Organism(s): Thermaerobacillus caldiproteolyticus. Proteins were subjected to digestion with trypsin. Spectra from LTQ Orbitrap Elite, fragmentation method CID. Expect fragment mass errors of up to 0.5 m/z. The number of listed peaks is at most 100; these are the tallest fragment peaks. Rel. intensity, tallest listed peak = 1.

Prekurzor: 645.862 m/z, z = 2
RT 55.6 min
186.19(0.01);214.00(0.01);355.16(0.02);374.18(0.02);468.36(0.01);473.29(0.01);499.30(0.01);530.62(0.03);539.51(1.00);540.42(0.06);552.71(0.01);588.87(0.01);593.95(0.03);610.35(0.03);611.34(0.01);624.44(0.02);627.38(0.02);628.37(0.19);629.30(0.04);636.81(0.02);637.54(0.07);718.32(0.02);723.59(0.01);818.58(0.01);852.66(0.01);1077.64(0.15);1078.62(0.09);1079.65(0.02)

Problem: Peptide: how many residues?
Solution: It has 11 residues.

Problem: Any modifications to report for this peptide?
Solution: Nope.

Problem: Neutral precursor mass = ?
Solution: 1289.709 Da, where the mass equals 2 times (m/z − 1.00728).

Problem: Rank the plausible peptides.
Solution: NVPQELHVNIK - 99%

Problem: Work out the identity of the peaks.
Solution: y3 374.18, y4 473.29, y9^2 539.51, y5 610.35, y5 13C 611.34, prec-H2O^2 636.81, y9 1077.64, y9 13C 1078.62

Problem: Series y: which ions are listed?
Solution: y3, y4, y5 and y9.

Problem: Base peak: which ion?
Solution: m/z 539.51 is identified as y9^2, representing the last 9 residues (PQELHVNIK), charge 2+.

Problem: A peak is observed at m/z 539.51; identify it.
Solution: The m/z 539.51 peak is y9^2, meaning the last 9 residues (PQELHVNIK), charge 2+.

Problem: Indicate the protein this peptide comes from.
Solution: Oligopeptide transport system substrate-binding protein (HNR31_001697, A0A7W0BXU7), residues 44 to 54.